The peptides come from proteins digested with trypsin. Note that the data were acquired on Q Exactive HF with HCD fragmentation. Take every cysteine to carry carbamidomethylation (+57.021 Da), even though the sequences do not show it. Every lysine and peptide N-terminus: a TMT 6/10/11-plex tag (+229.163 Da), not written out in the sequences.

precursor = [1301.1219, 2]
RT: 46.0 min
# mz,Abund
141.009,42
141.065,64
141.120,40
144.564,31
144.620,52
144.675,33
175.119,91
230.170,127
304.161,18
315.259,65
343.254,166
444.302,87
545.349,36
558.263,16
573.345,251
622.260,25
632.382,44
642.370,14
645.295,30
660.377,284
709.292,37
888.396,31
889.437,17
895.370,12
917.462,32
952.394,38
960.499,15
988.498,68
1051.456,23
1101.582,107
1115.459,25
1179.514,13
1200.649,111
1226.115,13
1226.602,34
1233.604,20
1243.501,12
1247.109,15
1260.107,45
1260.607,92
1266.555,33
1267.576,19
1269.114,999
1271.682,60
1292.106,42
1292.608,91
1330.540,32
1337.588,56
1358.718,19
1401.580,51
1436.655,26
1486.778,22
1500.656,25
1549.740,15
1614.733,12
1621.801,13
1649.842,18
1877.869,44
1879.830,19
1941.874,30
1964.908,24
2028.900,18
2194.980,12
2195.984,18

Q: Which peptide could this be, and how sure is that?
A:
- LTESPCALVASQYGWSGNM[+15.9949]ER, high

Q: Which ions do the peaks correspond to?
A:
m/z 1269.11: prec-CH4SO^2
m/z 660.38: b_4
m/z 573.35: b_3
m/z 343.25: b_1
m/z 230.17: whole tag
m/z 1200.65: b_9
m/z 1101.58: b_8
m/z 1292.61: prec-NH3^2
m/z 175.12: y_1
m/z 444.30: b_2
m/z 988.50: b_7
m/z 315.26: a_1
m/z 1271.68: b_10
m/z 1337.59: y_12-CH4SO
m/z 1401.58: y_12
m/z 1877.87: y_17-CH4SO
m/z 632.38: a_4
m/z 1292.11: prec-H2O^2
m/z 952.39: y_8
m/z 709.29: y_6
m/z 545.35: a_3
m/z 1266.56: y_11-CH4SO
m/z 1330.54: y_11
m/z 917.46: b_6
m/z 888.40: y_8-CH4SO
m/z 1941.87: y_17
m/z 645.30: y_6-CH4SO
m/z 1436.66: y_13-CH4SO
m/z 1115.46: y_9
m/z 622.26: y_5
m/z 1500.66: y_13
m/z 1051.46: y_9-CH4SO
m/z 1486.78: b_12
m/z 1358.72: b_11
m/z 304.16: y_2
m/z 1649.84: b_13
m/z 2195.98: y_20-CH4SO M+1
m/z 2028.90: y_18
m/z 558.26: y_5-CH4SO
m/z 1549.74: y_14-CH4SO
m/z 960.50: a_7
m/z 642.37: b_4-H2O
m/z 1179.51: y_10-CH4SO
m/z 895.37: y_7
m/z 2194.98: y_20-CH4SO

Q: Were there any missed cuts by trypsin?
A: Missed sites: 0.

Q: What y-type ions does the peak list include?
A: y1, y2, y5, y6, y7, y8, y9, y11, y12, y13, y17 and y18.

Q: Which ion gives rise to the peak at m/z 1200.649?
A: Ion b_9 is the peak at m/z 1200.649: the first 9 residues (LTESPCALV), charge 1+.